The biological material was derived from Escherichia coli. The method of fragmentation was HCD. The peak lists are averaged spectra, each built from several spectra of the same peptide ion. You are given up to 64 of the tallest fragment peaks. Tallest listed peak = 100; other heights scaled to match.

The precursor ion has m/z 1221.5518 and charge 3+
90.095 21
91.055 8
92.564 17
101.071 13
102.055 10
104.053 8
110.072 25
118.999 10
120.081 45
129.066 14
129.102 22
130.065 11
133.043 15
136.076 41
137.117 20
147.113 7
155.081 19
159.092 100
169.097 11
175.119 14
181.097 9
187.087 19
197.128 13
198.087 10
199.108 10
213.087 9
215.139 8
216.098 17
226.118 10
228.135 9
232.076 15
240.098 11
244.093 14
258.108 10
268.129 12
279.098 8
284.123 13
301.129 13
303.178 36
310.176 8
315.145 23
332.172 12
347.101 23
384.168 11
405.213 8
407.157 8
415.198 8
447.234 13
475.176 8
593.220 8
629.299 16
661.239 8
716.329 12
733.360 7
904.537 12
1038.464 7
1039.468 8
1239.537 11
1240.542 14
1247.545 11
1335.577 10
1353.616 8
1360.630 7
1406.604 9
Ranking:
1. ATEQCVAETGDVYDALADKYLAIGCSC[+57.0215]VSPNDQR, 0.60
Ions assigned: imm(Y) 136.076, y2 303.178, b2-H2O 155.081, y5 629.299, imm(C(cam)) 133.043, y1 175.119, b3-H2O 284.123, imm(Q) 101.071, y6 716.329, imm(E) 102.055, y4-NH3^2 258.108, y12 1335.577, y13 1406.604